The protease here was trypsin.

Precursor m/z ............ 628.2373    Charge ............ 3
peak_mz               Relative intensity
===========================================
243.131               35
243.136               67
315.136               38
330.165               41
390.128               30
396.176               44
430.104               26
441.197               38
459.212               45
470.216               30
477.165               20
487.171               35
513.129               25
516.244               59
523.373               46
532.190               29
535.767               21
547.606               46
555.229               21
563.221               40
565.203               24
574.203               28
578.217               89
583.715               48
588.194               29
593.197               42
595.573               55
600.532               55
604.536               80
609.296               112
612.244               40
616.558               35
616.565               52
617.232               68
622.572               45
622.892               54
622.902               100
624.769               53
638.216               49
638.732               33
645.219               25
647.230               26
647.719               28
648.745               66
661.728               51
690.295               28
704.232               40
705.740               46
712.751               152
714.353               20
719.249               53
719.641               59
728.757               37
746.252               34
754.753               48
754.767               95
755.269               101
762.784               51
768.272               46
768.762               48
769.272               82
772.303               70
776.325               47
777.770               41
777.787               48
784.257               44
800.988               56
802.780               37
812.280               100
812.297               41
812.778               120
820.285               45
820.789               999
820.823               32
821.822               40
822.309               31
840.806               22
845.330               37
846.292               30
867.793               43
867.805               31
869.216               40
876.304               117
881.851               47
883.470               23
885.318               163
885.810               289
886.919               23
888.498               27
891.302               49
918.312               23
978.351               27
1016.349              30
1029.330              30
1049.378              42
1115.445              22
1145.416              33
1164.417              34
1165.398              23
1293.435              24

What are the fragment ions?
b(2) at 243.136, y(3)-NH3 at 315.136, b(3) at 330.165, internal DAY[Phospho] at 430.104, b(4)-H2O at 441.197, b(4) at 459.212, internal ESEM at 477.165, y(9)-NH3²⁺ at 574.203, prec-H3PO4³⁺ at 595.573, prec-NH3³⁺ at 622.572, y(10)-H2O²⁺ at 638.216, y(10)²⁺ at 647.230, y(11)-NH3²⁺ at 704.232, y(11)²⁺ at 712.751, y(12)-H2O²⁺ at 768.272, y(12)-NH3²⁺ at 768.762, y(13)-NH3²⁺ at 812.280, y(13)-NH3²⁺ iso1 at 812.778, y(13)²⁺ at 820.789, y(14)-H2O²⁺ at 876.304, y(14)²⁺ at 885.318, y(7) at 978.351, y(8) at 1049.378, y(9) at 1164.417, y(10) at 1293.435

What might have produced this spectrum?
LESEMEDAY[Phospho]HEHQAN - 0.99

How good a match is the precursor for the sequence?
Compared with the calculated m/z (628.2365), the error amounts to +1.3 ppm.

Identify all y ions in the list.
y7, y8, y9, y10, y11, y13 and y14.